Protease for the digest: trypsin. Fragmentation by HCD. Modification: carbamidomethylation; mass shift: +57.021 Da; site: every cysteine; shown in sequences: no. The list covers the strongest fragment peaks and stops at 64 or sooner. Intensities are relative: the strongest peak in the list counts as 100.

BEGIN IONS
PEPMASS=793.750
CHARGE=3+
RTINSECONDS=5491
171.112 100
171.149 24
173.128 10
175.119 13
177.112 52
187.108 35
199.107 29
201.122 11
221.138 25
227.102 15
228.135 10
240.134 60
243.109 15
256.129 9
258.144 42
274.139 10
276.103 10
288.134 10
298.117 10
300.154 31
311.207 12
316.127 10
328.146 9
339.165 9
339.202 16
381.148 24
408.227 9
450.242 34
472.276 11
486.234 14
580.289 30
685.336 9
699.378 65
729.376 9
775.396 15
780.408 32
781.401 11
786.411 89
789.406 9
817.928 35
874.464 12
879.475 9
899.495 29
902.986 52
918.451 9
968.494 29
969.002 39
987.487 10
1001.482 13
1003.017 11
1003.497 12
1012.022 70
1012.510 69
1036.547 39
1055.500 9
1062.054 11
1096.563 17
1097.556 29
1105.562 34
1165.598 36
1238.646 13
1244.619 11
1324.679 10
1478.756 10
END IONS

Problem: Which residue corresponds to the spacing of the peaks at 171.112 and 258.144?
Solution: The residue matching the gap of 87.032 is serine (S), residue mass 87.032.

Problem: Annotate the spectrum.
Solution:
175.12	y1
699.38	y6
786.41	y7
899.50	y8
450.24	y8++
1036.55	y9
1165.60	y10
1478.76	y13
789.41	y14++
817.93	y15++
874.46	y16++
902.99	y17++
968.49	y18++
1012.02	y19++
171.11	b2
258.14	b3
780.41	y14-H2O++
1003.02	y19-H2O++
1003.50	y19-NH3++
1096.56	y21-NH3++
240.13	b3-H2O
339.20	b4-H2O
1012.51	b11-H2O
173.13	internal-LS-CO
187.11	internal-VS
201.12	internal-LS
228.14	internal-GLG
256.13	internal-SVS-H2O
274.14	internal-SVS
276.10	internal-SMG
300.15	internal-VEA
969.00	y18++ iso1

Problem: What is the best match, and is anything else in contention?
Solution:
- AVSVSMGLGVEALEHLSPGEQLR	high

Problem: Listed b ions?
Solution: b2 and b3.

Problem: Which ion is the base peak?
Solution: m/z 171.112, ion b2, the first 2 residues (AV), charge 1+.